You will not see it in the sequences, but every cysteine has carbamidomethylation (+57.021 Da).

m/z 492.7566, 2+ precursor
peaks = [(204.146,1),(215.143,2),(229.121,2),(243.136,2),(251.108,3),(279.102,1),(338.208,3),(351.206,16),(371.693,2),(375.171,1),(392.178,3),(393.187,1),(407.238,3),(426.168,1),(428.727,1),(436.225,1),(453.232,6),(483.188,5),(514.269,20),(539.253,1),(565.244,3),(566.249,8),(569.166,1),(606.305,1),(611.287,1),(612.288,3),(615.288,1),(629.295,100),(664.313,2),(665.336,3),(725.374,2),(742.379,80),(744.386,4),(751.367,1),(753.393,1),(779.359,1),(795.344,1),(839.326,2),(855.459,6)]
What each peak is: 351.206 = y3, 514.269 = y4, 629.295 = y5, 742.379 = y6, 371.693 = y6²⁺, 855.459 = y7, 243.136 = b2, 611.287 = y5-H2O, 338.208 = b3-H2O, 453.232 = b4-H2O, 215.143 = a2, 229.121 = internal ID, 426.168 = internal DYF, 483.188 = internal DYFG, 539.253 = internal IDYF
Candidate: ELIDYFGK
Estimated confidence: 0.99
Mods: none
Bond coverage: 5 of 7
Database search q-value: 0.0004
Measured neutral mass: 983.499 Da

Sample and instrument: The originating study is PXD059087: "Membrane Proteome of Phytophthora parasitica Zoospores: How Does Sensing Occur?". organism=Phytophthora nicotianae. The sample was digested using trypsin. The mass spectrometer was timsTOF Pro.